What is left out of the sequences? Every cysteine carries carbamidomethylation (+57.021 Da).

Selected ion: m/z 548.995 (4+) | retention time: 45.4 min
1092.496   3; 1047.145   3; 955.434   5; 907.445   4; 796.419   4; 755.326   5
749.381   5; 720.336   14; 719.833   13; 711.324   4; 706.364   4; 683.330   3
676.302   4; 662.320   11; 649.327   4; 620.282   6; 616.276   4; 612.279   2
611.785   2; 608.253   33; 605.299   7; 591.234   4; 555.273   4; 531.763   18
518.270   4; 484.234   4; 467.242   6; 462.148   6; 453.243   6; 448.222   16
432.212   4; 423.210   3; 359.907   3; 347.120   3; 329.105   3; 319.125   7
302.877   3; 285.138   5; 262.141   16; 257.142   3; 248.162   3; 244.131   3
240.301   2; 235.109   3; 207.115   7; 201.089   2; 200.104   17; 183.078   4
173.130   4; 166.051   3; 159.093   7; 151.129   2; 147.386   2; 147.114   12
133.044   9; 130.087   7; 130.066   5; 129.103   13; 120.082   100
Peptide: AQFHAQIHEFNDFCWDK 0.99
Modified residues: only the fixed ones
Chemical formula: C100H133N27O28S
Calculated monoisotopic mass: 2191.9534 Da
Bond coverage: 15 of 16
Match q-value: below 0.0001
From protein: Mitochondrial import inner membrane translocase subunit (LOC113507331, A0A7E5X0K6)
Protein positions: 28-44
Protein's organism: Trichoplusia ni
Residues the ladder does not order: A1-Q2
Identified fragments: 120.082 Imm-F; 129.103 y(1)-H2O; 130.087 y(1)-NH3; 133.044 Imm-C(cam); 147.114 y(1); 159.093 Imm-W; 183.078 b(2)-NH3; 200.104 b(2); 244.131 y(2)-H2O; 257.142 int. FH-CO; 262.141 y(2); 285.138 int. FH; 319.125 int. CW-CO; 347.120 int. CW; 448.222 y(3); 462.148 int. CWD; 467.242 b(8)++; 484.234 b(4); 531.763 b(9)++; 555.273 b(5); 591.234 y(4)-NH3; 605.299 b(10)++; 608.253 y(4); 616.276 y(14)+++; 662.320 b(11)++; 683.330 b(6); 711.324 b(12)-NH3++; 719.833 b(12)++; 720.336 b(12)++ 13C; 755.326 y(5); 796.419 b(7)

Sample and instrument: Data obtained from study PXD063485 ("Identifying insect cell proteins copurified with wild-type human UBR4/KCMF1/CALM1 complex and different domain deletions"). The sample analysed here came from Trichoplusia ni. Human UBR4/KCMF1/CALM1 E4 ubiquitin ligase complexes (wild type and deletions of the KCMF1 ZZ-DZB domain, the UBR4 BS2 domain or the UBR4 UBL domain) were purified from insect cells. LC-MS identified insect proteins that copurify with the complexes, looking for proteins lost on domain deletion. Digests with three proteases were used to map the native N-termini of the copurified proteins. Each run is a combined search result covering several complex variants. The sample: strain: High Five cells; material: purified recombinant human UBR4/KCMF1/CALM1 complex with copurified insect proteins; extract: HisTrap affinity and size-exclusion purification. Cleaved with trypsin. Fragmentation: HCD; instrument: Orbitrap Exploris 480.